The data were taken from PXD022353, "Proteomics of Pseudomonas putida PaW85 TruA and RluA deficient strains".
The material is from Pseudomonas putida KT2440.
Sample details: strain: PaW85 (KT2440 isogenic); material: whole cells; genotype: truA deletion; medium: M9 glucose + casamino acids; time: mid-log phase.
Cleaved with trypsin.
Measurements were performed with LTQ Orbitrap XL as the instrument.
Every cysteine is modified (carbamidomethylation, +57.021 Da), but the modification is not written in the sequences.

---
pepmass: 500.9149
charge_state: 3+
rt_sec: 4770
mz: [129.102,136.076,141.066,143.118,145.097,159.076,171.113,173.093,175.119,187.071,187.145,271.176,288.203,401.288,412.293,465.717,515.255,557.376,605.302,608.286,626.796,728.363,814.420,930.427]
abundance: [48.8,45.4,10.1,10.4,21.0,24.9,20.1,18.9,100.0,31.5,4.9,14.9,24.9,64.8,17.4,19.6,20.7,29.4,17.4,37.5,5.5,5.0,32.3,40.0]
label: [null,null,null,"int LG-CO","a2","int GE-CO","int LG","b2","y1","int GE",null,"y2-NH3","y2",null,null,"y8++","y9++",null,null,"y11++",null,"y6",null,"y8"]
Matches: {"ATLGEVSN[Deamidated]SEHSLR": "95%"}
Molecular formula: C61H101N19O25 | Calculated monoisotopic mass: 1499.7216 Da | Explained intensity: 59% | From protein: Large ribosomal subunit protein uL2 (rplB, Q88QN2) | Residues: 191-204